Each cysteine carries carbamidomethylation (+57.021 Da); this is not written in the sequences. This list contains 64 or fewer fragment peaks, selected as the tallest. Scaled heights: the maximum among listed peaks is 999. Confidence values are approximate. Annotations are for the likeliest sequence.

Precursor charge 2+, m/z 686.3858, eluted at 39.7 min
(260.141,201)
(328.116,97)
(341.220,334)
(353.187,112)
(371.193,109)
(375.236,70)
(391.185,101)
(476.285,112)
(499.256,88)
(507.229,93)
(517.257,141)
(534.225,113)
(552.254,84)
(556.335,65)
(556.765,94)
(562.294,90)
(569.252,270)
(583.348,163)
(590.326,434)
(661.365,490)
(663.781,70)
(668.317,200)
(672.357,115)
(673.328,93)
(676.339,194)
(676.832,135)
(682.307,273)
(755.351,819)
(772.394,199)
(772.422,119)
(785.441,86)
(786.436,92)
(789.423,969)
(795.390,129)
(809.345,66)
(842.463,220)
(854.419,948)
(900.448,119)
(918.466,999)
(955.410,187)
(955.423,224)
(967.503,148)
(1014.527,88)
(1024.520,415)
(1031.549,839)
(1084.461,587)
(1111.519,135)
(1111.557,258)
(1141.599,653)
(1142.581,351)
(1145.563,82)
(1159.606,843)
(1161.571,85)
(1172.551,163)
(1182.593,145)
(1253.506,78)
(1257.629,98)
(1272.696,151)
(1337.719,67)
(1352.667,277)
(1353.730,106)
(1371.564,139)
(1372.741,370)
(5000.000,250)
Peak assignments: 918.466 = y8, 789.423 = y7, 1159.606 = y10, 1031.549 = y9, 1141.599 = y10-H2O, 661.365 = y6, 590.326 = y5, 1142.581 = y10-NH3, 341.220 = b3, 772.394 = y7-NH3, 583.348 = b5, 1272.696 = y11, 900.448 = y8-H2O, 476.285 = y4, 371.193 = int QLE, 499.256 = int QLEQ, 1014.527 = y9-NH3, 375.236 = y3
Match: VIQLEQANTSLR - 0.99
Calculated monoisotopic mass: 1370.7518 Da; Mass error: +3.8 ppm; Matched intensity: 44%; Bonds covered: 9 of 11; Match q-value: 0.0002; Precursor neutral mass: 1370.757 Da

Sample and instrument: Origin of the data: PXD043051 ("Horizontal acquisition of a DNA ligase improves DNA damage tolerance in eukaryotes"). Derived from Adineta vaga. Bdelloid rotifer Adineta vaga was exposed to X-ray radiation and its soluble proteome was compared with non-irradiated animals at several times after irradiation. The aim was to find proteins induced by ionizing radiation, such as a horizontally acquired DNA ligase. Sample details: material: whole animal soluble protein extract. Proteins were digested with trypsin. Measured on timsTOF Pro.